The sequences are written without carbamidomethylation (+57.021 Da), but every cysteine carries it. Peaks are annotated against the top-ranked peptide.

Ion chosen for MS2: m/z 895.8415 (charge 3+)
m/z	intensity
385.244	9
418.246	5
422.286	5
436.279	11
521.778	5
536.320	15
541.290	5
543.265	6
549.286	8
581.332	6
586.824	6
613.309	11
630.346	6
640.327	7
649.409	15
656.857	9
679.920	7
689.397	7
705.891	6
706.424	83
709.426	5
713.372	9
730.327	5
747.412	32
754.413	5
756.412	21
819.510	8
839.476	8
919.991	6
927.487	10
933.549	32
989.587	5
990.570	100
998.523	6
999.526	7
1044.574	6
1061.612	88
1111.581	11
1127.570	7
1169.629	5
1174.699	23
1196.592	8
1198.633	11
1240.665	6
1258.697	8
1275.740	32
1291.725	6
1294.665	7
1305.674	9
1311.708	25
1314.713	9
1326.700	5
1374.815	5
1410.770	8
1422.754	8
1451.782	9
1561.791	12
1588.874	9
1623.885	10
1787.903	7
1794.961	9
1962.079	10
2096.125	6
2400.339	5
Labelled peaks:
990.57 y9
1061.61 y10
706.42 y6
933.55 y8
1275.74 y12
747.41 b15-18^2
1311.71 b13
1174.70 y11
756.41 b15^2
649.41 y5
536.32 y4
1962.08 b20-18
713.37 b7
385.24 int SLLA
1258.70 y12-17
839.48 b17-18^2
1410.77 b14
819.51 y7
1294.67 b13-17
689.40 y6-17
1127.57 b11
705.89 b14^2
1240.67 b12
1044.57 y10-17
418.25 y3-17
1374.82 y13
Putative peptide: AKSPPTMVDSLLAVTLAGNLGLTFLR, very strong, 99%
Monoisotopic mass: 2684.4935 Da | Precursor error: +3.4 ppm | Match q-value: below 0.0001 | Species: Homo sapiens | Precursor neutral mass: 2684.503 Da

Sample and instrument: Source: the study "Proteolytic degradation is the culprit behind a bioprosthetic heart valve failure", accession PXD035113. The origin of the sample is Homo sapiens. Leaflet tissue homogenised in T-PER with protease inhibitors, acetone precipitation, urea, DTT/iodoacetamide, trypsin digestion, C18 ZipTip desalting; nanoUHPLC C18 (Bruker Fifteen column), timsTOF Pro DDA-PASEF, positive mode. Enzyme: trypsin.